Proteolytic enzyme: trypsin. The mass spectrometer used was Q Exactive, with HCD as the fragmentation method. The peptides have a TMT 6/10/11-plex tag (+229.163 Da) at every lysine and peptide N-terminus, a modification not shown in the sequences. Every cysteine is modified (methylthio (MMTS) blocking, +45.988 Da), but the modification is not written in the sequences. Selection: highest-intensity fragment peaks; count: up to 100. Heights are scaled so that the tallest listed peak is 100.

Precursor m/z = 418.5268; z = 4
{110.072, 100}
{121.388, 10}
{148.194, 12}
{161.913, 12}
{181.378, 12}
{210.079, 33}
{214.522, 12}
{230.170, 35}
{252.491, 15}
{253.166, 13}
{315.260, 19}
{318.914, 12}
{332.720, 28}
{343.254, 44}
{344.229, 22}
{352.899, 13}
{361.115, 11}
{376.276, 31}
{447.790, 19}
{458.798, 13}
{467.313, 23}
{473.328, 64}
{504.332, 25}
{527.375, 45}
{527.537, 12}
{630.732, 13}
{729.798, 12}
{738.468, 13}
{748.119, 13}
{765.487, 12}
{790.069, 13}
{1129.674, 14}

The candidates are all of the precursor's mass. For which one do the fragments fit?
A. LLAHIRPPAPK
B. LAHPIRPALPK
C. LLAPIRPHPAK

A (LLAHIRPPAPK). Matched b and y fragment ions: 10 for A, 3 for B and 3 for C.

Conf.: 0.99
Fragment assignments: {"110.072": "immonium H", "230.170": "tag ion", "315.260": "a1", "332.720": "b4^2+", "343.254": "b1", "344.229": "b7^3+", "376.276": "y1", "447.790": "y6^2+", "458.798": "b6-17^2+", "467.313": "b6^2+", "473.328": "y2", "504.332": "y7^2+", "527.375": "b3", "738.468": "y5"}